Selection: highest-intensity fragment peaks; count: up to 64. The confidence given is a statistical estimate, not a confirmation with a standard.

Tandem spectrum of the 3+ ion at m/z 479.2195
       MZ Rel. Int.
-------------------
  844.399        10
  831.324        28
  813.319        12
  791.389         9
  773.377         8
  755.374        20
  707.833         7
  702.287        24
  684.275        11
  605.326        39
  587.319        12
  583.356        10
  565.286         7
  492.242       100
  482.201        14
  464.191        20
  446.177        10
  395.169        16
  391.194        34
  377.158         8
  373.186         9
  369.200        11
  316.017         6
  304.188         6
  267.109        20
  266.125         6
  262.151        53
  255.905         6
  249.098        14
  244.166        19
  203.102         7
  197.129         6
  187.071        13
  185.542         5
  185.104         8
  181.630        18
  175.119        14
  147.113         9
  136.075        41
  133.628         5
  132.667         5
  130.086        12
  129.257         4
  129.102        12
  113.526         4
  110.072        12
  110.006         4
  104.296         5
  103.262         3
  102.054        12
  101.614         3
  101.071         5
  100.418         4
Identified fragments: 101.071: Q immonium, 102.054: a_1, 110.072: H immonium, 136.075: Y immonium, 175.119: y_1, 187.071: internal GE, 249.098: b_2-H2O, 262.151: y_2, 266.125: internal HQ, 267.109: b_2, 373.186: y_3-H2O, 377.158: b_3-H2O, 391.194: y_3, 395.169: b_3, 464.191: b_4-H2O, 482.201: b_4, 492.242: y_4, 587.319: y_5-H2O, 605.326: y_5, 684.275: b_6-H2O, 702.287: b_6, 773.377: y_7-H2O, 791.389: y_7, 813.319: b_7-H2O, 831.324: b_7
Putative peptide: EHQSYGELTESR
ID confidence: 99%
Other candidates: none
Mass error: -0.6 ppm; Share of listed intensity explained: 70%; Cleavages seen: 10 of 11; Order not fixed by the main ion series: E1-H2

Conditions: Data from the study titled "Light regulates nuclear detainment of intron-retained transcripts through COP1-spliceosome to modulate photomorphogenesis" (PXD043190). The sample material stems from Arabidopsis thaliana. Sample details: genotype: DCS3 overexpression (HA tag); treatment: immunoprecipitation bait DCS3 (HA tag). Proteolytic enzyme: trypsin. Instrument used: Orbitrap Fusion. Fragmentation used: HCD.